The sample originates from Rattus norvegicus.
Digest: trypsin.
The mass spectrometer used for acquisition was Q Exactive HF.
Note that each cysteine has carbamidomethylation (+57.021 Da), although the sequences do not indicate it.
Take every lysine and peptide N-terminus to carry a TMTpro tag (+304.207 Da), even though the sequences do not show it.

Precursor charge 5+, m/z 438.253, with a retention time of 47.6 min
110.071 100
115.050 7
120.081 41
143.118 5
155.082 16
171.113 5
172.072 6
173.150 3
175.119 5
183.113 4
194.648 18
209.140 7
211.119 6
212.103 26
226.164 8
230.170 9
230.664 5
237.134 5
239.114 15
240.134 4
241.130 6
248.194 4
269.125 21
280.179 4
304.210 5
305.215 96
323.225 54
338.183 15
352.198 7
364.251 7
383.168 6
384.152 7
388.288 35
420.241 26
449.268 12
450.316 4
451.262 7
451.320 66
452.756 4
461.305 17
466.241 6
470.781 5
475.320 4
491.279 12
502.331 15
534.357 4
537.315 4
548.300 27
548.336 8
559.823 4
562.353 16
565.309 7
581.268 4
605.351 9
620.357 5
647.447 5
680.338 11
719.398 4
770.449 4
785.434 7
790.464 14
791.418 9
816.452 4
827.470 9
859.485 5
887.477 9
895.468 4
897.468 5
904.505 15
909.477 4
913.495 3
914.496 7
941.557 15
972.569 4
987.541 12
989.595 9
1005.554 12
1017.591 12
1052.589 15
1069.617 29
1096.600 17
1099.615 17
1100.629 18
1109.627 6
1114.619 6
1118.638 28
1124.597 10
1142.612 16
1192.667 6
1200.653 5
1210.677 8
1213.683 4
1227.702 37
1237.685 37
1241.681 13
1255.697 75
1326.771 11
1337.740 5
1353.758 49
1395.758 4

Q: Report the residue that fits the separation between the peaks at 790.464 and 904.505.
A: Gap 114.041: asparagine (N), residue mass 114.043.

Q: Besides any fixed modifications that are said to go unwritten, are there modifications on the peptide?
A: No reportable modification.

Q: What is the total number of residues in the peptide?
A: It has 16 residues.

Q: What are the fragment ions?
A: 451.320: y1 +K | 226.164: y1(2+) | 1069.617: y8 | 475.320: b2 +IG | 562.353: b3 +S | 790.464: b5 +LD | 904.505: b6 +N | 1017.591: b7 +I | 1118.638: b8 +T | 1255.697: b9 +H | 548.336: y2-17 | 719.398: y5-17 | 816.452: y6-17 | 1052.589: y8-17 | 887.477: b6-17 | 1100.629: b8-18 | 1237.685: b9-18 | 1337.740: b10-17 | 534.357: a3 | 989.595: a7 | 1227.702: a9 | 172.072: GGG internal | 212.103: PGG internal | 269.125: PGGG internal | 338.183: THV internal | 352.198: ITH internal | 383.168: PGGGN internal | 466.241: NITH internal | 110.071: immonium H | 305.215: intact tag

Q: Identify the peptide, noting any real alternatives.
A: IGSLDNITHVPGGGNK (confident)

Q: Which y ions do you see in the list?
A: y1 and y8.

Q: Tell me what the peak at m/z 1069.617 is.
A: The signal at m/z 1069.617 corresponds to y8, namely the last 8 residues (HVPGGGNK), charge 1+.

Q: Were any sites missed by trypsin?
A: None present.

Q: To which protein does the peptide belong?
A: Microtubule-associated protein tau (Mapt, P19332), residues 665 to 680; number of other genes with the same peptide: 1.